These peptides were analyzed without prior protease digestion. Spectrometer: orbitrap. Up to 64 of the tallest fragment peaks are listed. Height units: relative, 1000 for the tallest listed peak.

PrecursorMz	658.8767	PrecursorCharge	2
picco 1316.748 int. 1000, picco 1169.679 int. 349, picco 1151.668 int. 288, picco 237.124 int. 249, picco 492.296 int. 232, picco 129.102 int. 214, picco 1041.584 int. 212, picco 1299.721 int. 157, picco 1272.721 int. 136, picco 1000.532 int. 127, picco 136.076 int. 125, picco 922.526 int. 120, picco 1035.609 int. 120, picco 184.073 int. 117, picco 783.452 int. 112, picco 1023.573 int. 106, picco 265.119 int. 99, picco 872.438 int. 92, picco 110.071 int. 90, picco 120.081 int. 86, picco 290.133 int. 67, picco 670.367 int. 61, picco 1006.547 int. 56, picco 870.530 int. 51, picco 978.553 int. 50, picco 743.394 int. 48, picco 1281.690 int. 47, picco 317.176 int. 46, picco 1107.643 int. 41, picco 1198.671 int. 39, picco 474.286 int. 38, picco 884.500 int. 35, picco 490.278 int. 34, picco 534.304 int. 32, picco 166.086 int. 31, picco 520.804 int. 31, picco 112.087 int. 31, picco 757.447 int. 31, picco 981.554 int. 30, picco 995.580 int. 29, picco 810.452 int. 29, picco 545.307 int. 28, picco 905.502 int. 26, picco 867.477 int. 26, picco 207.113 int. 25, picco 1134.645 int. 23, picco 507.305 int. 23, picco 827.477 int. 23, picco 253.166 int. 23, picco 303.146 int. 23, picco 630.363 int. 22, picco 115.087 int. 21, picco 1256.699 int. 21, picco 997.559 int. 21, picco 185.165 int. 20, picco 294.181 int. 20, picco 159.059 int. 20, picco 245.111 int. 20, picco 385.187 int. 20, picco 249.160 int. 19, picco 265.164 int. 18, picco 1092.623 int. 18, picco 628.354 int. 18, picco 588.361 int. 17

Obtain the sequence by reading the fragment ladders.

For precursor m/z 658.8767 and charge 2+: neutral mass 1315.739 Da.

y series, read from the C-terminus, starting from water plus a proton (19.018):
y1 166.086: +147.068 = F
y2 294.181: +128.095 = K
y4 507.305: +213.124 = a gap that could be G + R, or N + V
y5 670.367: +163.062 = Y
y6 783.452: +113.085 = L/I
Spacing between the final y ion and MH+: 533.29 = an open gap

b ions read from the N-terminal end; the starting point is a proton (1.007):
b2 265.119: +264.112 = a gap that could be T + Y
b4 534.304: +269.185 = a gap that could be L/I + R
b6 810.452: +276.148 = a gap that could be L/I + Y
b7 867.477: +57.025 = G
b8 1023.573: +156.096 = R
b9 1151.668: +128.095 = K
Subtract the last b ion from the whole peptide (MH+, less water): 147.07 = F

The steps fix (264.112 Da)(269.185 Da)LYGRKF, where a mass stands for residues that they leave open. L = Leu or Ile.

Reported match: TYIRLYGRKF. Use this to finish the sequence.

The gap of 264.112 is TY, calculated 264.111.
The gap of 269.185 is IR, calculated 269.185.
Total: 1315.740 Da calculated, 1315.739 Da from the precursor.

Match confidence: 99%
What each peak is:
ion	m/z
imm R-NH3	112.09
imm F	120.08
imm Y	136.08
y1	166.09
a2	237.12
b2	265.12
y2	294.18
y4-NH3	490.28
y4	507.31
b4	534.30
b5-NH3	630.36
y5	670.37
y6	783.45
b6	810.45
b7	867.48
y7-NH3	922.53
a8	995.58
b8-NH3	1006.55
b8	1023.57
y8-NH3	1035.61
b9-NH3	1134.65
b9	1151.67
y9-NH3	1198.67
precursor	1316.75